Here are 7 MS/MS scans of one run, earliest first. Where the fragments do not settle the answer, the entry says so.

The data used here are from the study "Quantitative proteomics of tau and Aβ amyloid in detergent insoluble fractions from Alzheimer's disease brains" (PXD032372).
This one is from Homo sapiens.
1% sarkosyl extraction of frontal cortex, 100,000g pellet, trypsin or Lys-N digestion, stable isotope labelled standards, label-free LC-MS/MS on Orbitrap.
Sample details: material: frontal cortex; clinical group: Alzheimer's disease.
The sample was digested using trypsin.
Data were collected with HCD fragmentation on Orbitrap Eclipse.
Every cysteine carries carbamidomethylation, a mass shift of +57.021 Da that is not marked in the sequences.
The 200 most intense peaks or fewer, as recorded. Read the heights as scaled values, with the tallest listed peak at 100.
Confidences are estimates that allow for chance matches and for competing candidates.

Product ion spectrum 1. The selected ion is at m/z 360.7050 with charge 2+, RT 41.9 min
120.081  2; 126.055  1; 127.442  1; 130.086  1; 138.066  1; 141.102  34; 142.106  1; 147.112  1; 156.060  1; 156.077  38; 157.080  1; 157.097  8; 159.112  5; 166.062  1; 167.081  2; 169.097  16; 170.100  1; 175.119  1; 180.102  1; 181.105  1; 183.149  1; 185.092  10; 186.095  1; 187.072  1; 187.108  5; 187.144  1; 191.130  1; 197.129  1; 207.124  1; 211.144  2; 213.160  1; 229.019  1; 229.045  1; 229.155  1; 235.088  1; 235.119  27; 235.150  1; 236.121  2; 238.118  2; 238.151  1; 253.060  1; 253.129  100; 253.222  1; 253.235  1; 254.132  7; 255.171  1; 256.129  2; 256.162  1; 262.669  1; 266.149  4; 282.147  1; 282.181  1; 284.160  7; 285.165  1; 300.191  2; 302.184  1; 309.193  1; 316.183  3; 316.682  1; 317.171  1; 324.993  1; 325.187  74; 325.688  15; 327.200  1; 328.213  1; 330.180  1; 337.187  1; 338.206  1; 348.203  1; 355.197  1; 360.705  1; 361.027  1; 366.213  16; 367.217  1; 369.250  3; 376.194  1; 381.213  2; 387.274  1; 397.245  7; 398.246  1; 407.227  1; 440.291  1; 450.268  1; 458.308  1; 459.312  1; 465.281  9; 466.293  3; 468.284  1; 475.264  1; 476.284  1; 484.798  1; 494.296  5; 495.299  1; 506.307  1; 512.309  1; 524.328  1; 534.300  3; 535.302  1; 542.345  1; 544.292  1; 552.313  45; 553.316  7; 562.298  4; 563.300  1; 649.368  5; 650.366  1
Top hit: APSVLPH
Assignment confidence: 0.99
Modified residues: none | Chemical formula: C33H53N9O9 | Calculated monoisotopic mass: 719.3966 Da | Precursor error: -1.6 ppm | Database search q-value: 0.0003 | Termini: one end was not made by the enzyme
Ion assignments: y1-H2O (138.066) | a2 (141.102) | a2 M+1 (142.106) | y1 (156.077) | y1 M+1 (157.080) | PS-CO internal (157.097) | SV-CO internal (159.112) | PS-H2O internal (167.081) | b2 (169.097) | b2 M+1 (170.100) | LP-CO internal (183.149) | PS internal (185.092) | PS internal M+1 (186.095) | SV internal (187.108) | LP internal (211.144) | VL internal (213.160) | y2-H2O (235.119) | y2-H2O M+1 (236.121) | b3-H2O (238.118) | y2 (253.129) | y2 M+1 (254.132) | b3 (256.129) | PSV-H2O internal (266.149) | SVL-H2O internal (282.181) | PSV internal (284.160) | PSV internal M+1 (285.165) | SVL internal (300.191) | y6-H2O++ (316.183) | y6-H2O++ M+1 (316.682) | y6++ (325.187) | y6++ M+1 (325.688) | a4 (327.200) | b4-H2O (337.187) | y3-H2O (348.203) | b4 (355.197) | precursor++ (360.705) | y3 (366.213) | y3 M+1 (367.217) | PSVL internal (397.245) | PSVL internal M+1 (398.246) | b5-H2O (450.268) | y4 (465.281) | b5 (468.284) | PSVLP internal (494.296) | PSVLP internal M+1 (495.299) | y5-H2O (534.300) | y5-H2O M+1 (535.302) | y5 (552.313) | y5 M+1 (553.316) | y6 (649.368) | y6 M+1 (650.366)

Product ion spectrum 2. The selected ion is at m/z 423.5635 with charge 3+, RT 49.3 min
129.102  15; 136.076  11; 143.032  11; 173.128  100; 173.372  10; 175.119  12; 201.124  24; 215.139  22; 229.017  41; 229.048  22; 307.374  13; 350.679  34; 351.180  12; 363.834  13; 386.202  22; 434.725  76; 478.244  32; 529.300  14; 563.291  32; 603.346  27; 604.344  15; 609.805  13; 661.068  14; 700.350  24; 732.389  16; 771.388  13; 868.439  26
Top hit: SILSPAHFSGPR
Assignment confidence: 0.99
Modified residues: none | Chemical formula: C57H89N17O16 | Calculated monoisotopic mass: 1267.6673 Da | Precursor error: +1.1 ppm | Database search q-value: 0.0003 | Termini: one end was not made by the enzyme
Ion assignments: a2 (173.128) | y1 (175.119) | b2 (201.124) | y6++ (350.679) | y6++ M+1 (351.180) | y7++ (386.202) | y8++ (434.725) | y9++ (478.244) | y5 (563.291) | y6 (700.350) | y7 (771.388) | y8 (868.439)

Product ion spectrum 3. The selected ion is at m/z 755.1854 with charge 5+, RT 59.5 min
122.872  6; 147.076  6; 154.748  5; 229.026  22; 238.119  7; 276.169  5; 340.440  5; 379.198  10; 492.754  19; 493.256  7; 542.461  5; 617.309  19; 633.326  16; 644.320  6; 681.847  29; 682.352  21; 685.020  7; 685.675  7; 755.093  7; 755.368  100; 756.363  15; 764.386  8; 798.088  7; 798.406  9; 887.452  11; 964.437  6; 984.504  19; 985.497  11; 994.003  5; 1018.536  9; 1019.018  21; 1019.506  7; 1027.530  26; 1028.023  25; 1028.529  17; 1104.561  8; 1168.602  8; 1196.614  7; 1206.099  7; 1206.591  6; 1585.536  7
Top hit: SSGGTPLHSPLHTPR(me)ASPTGTPGTTPPPSPGGGVGGAAWR
Assignment confidence: 0.30
Ion assignments: a2 (147.076) | PPPS internal (379.198) | y11++ (492.754) | y11++ M+1 (493.256) | y6 (617.309) | y14++ (633.326) | y15++ (681.847) | y15++ M+1 (682.352) | y10 (887.452) | y11 (984.504) | b21-H2O++ (1018.536) | b21-NH3++ (1019.018) | b33+++ (1019.506) | b21++ (1027.530) | b21++ M+1 (1028.023) | b21++ M+2 (1028.529) | b23++ (1104.561) | y13 (1168.602) | b25-H2O++ (1196.614)

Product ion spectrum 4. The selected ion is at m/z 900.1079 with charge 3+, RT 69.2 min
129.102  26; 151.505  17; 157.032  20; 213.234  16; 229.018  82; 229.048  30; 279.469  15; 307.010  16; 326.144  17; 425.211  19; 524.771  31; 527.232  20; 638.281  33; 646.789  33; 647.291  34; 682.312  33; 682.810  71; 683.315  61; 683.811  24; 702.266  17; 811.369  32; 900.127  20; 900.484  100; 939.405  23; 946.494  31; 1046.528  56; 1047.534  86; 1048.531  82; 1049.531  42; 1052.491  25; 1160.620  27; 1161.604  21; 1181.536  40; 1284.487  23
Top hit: TSHVQEEQIEVEETIEAAKAEEAK
Assignment confidence: 0.90
Modified residues: none | Chemical formula: C113H184N30O46 | Calculated monoisotopic mass: 2697.2981 Da | Precursor error: +1.4 ppm | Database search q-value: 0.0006 | Termini: one end was not made by the enzyme
Ion assignments: y1-H2O (129.102) | b3 (326.144) | b4 (425.211) | b6 (682.312) | b7 (811.369) | b8 (939.405) | y9 (946.494) | b9 (1052.491) | y11 (1160.620) | b10 (1181.536)

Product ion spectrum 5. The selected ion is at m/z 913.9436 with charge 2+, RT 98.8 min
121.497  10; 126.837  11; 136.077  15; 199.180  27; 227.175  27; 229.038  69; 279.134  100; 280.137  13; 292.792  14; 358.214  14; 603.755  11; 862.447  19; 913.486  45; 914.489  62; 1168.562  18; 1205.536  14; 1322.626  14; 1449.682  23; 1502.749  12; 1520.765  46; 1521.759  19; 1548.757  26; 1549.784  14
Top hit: LIMWDPDRYGTTVPY
Assignment confidence: 0.90
Modified residues: none | Chemical formula: C85H123N19O24S | Calculated monoisotopic mass: 1825.8709 Da | Precursor error: +1.0 ppm | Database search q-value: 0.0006 | Termini: one end was not made by the enzyme
Ion assignments: immonium Y (136.077) | a2 (199.180) | b2 (227.175) | y2 (279.134) | y2 M+1 (280.137) | b3 (358.214) | y10 (1168.562) | b12 (1449.682) | a13 (1520.765) | a13 M+1 (1521.759) | b13 (1548.757)

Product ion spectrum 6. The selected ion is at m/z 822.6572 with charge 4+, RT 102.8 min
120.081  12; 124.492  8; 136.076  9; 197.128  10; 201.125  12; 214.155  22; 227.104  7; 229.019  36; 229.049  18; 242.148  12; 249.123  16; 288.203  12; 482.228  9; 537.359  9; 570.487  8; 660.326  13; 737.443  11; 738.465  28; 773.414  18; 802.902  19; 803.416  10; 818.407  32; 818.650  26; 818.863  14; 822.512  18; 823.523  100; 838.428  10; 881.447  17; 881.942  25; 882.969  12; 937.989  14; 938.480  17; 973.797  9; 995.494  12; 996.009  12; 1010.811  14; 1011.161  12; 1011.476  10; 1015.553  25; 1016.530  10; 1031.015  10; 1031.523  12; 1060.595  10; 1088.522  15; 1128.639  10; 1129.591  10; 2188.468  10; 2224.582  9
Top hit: QLQELEDKQN(deam)ADISAMQDTINKLENELR
Assignment confidence: 0.80
Ion assignments: a2 (214.155) | b2 (242.148) | y2 (288.203) | b4-NH3 (482.228) | y5 (660.326) | y6 (773.414) | precursor-NH3++++ (818.407) | y15++ (881.447) | y15++ M+1 (881.942) | y16++ (937.989) | y17++ (995.494) | y8 (1015.553) | y18++ (1031.015) | y18++ M+1 (1031.523) | y19++ (1088.522) | y9 (1128.639)

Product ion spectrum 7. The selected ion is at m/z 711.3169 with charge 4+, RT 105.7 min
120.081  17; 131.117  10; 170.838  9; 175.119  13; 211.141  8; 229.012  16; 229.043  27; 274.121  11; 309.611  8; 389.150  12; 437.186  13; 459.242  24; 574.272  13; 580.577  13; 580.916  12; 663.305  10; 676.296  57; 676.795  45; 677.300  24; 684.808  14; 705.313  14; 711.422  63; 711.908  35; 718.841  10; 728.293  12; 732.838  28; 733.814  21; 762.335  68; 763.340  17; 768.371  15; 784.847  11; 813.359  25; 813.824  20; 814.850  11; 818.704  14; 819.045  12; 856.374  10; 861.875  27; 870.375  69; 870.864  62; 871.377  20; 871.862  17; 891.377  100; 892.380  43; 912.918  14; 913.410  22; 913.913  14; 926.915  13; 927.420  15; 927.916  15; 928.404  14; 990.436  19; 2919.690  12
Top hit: ICDPGLTSFEPEALGNLVEGMDFHR and a calcium ion in place of two protons (+37.947 Da), position not fixed by the fragments
Assignment confidence: 0.40
Ion assignments: immonium F (120.081) | y1 (175.119) | b2 (274.121) | b3 (389.150) | y7-H2O++ (437.186) | y3 (459.242) | y4 (574.272) | y5 (705.313) | y6 (762.335) | y6 M+1 (763.340) | y14++ (813.359) | y22+++ (818.704) | y22+++ M+1 (819.045) | y15++ (861.875) | y7 (891.377) | y7 M+1 (892.380) | y8 (990.436)